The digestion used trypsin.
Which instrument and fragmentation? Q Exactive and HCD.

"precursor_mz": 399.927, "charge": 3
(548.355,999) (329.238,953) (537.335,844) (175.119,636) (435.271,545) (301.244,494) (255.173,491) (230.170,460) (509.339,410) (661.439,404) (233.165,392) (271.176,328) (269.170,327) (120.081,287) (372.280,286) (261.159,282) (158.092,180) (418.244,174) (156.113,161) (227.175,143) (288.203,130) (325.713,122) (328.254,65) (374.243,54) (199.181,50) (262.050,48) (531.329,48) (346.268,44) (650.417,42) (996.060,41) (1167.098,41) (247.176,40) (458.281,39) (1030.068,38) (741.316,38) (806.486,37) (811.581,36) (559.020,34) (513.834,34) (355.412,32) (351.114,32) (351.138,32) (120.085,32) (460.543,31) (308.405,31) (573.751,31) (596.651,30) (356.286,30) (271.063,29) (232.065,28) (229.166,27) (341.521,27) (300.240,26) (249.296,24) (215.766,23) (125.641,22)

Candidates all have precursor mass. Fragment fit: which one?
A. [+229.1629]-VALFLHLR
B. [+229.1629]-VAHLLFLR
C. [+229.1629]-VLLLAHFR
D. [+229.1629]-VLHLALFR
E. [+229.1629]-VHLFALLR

B
For the b and y ions, the match counts are 4 for A, 10 for B, 3 for C, 3 for D and 4 for E.

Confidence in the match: 0.99
Labelled peaks:
120.081 → immonium F
158.092 → y1-NH3
175.119 → y1
199.181 → internal-LL-CO
227.175 → internal-LL
230.170 → whole tag
233.165 → internal-LF-CO
261.159 → internal-LF
269.170 → b3++
271.176 → y2-NH3
288.203 → y2
301.244 → a1
325.713 → b4++
329.238 → b1
372.280 → a2
374.243 → internal-LLF
418.244 → y3-NH3
435.271 → y3
509.339 → a3
531.329 → y4-NH3
537.335 → b3
548.355 → y4
650.417 → b4
661.439 → y5